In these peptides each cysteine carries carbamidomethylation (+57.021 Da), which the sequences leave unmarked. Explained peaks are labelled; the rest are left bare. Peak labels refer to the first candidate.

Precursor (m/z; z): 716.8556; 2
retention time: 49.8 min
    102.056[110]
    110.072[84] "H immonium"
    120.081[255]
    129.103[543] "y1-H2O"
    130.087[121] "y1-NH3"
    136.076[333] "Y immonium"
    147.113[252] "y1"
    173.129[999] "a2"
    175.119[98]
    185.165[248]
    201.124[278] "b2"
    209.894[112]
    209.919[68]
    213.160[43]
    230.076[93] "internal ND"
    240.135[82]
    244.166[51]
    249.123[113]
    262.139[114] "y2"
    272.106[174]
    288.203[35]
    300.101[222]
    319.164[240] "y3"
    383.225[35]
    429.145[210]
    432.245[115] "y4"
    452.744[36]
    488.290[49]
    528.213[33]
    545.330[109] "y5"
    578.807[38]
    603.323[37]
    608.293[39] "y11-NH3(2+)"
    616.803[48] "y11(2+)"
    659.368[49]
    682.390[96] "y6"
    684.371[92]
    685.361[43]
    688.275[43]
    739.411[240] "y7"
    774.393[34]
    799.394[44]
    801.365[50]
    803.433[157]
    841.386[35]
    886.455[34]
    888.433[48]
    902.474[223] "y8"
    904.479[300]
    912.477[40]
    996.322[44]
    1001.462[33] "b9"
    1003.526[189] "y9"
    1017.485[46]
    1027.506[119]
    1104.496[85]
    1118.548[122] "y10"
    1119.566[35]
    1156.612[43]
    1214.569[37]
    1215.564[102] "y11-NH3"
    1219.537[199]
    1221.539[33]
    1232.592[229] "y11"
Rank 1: SINDTYGHLLGDK
How sure: 0.99
Mods: none; Formula: C62H97N17O22; Mass error: -1.9 ppm; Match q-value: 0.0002; Precursor neutral mass: 1431.697 Da

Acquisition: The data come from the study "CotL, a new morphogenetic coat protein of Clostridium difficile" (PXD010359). Sample origin: Clostridioides difficile 630. The sample: strain: 630; material: spores; extract: total spore proteins, urea 8 M. Proteins were digested with trypsin. Spectra were acquired by HCD fragmentation; the instrument was Q Exactive HF.